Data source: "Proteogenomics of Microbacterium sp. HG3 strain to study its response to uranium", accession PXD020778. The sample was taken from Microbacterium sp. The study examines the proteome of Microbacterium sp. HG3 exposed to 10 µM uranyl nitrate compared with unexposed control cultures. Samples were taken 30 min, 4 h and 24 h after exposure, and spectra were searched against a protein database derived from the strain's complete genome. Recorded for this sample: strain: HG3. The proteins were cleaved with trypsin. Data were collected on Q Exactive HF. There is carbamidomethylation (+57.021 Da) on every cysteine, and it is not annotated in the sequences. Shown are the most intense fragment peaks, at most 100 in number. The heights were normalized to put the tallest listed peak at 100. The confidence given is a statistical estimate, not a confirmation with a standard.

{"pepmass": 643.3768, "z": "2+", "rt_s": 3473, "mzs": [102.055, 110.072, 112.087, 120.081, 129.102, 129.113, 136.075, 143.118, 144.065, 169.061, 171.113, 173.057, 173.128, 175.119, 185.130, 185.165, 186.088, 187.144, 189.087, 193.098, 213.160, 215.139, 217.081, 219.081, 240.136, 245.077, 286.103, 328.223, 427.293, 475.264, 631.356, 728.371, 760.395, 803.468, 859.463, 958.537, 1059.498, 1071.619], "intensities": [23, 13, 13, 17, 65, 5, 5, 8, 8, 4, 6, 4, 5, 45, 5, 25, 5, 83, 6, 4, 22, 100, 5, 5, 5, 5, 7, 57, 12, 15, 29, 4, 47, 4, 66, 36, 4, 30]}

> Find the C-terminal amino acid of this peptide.
Arginine, R.

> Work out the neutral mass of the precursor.
Multiplying (m/z − 1.00728) by 2 gives a neutral mass of 1284.739 Da.

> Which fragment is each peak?
102.055 (immonium E), 112.087 (immonium R-NH3), 129.113 (immonium R), 175.119 (y1), 185.165 (internal LV-CO), 187.144 (a2), 213.160 (internal LV), 215.139 (b2), 328.223 (b3), 427.293 (b4), 475.264 (y4), 631.356 (y6), 760.395 (y7), 859.463 (y8), 958.537 (y9), 1071.619 (y10)

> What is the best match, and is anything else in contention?
TILVVEGVSNVR
Confidence: secure, 99%
Lower-ranked matches: none in contention